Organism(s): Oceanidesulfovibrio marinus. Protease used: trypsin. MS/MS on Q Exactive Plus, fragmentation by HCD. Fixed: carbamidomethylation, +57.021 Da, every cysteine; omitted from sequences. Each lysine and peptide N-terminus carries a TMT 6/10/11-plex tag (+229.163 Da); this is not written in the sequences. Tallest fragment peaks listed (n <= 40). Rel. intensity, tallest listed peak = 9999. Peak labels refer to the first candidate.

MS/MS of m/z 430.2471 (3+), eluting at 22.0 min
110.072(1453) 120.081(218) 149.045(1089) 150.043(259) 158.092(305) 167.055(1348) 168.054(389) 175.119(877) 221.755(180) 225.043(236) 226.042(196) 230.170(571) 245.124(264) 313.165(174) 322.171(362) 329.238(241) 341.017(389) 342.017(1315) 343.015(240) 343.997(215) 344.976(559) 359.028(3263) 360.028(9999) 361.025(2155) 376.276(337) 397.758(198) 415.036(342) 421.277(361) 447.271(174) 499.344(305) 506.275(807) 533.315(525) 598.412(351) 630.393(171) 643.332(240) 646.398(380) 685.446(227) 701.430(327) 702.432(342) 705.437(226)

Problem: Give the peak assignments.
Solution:
  110.072 imm H
  158.092 y1-NH3
  175.119 y1
  230.170 tag ion
  313.165 y5-H2O++
  322.171 y5++
  506.275 y4
  533.315 b3
  643.332 y5
  646.398 b4

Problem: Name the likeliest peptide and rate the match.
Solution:
- TTTLHSIMR, probability 0.99

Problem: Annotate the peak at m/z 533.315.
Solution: Ion b3 is the peak at m/z 533.315: the first 3 residues (TTT), charge 1+.